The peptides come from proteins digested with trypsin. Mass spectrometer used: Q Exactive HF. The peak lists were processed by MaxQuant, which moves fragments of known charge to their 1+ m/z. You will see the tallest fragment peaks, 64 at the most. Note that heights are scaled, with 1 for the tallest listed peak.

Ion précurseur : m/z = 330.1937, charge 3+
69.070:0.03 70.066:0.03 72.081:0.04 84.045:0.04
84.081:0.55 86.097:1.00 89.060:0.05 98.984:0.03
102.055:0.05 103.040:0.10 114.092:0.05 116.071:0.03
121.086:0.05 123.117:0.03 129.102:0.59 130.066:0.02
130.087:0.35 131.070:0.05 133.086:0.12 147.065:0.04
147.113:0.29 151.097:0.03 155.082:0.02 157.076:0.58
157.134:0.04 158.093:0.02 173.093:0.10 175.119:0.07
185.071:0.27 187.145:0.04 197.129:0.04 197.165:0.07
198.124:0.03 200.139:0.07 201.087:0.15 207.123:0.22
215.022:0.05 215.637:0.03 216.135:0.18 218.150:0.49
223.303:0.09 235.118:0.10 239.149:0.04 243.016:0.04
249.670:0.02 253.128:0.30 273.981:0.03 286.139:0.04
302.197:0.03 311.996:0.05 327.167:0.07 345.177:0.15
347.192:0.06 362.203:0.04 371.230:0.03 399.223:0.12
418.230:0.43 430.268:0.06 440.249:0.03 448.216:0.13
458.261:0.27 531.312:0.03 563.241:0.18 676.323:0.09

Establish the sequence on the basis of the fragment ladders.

From precursor m/z 330.1937 and charge 3+, the neutral mass comes to 987.559 Da.

With water plus a proton (19.018) as the starting point, the y ladder from the C-terminus reads:
y1 147.113: +128.095 = K
y2 218.150: +71.037 = A
y3 347.192: +129.042 = E
y4 418.230: +71.038 = A
y5 531.312: +113.082 = L/I
MH+ exceeds the last y ion by 457.25, corresponding to an open gap

Reading from the N-terminal end, the b series starts at a proton (1.007):
b2 216.135: +215.128 = maybe K + S; order not shown
b3 345.177: +129.042 = E
b4 458.261: +113.084 = L/I

Combined: <215.128>ELLAEAK. These steps give only the mass of each gap. Any L could be I.

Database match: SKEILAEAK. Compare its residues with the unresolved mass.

Gap 215.128 -> SK (215.127)
The whole peptide comes to 987.560 Da, against 987.559 measured.

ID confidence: 99%
Matched peaks:
ion	m/z
E-18 immonium	84.045
K-17 immonium	84.081
L/I immonium	86.097
E immonium	102.055
y1-18	129.102
y1-17	130.087
y1	147.113
b3^2+	173.093
b2-18	198.124
y2-18	200.139
internal AE	201.087
b2	216.135
y2	218.150
b3-18	327.167
b3	345.177
y3	347.192
internal KEI	371.230
y4	418.230
a4	430.268
b4-18	440.249
b4	458.261
y5	531.312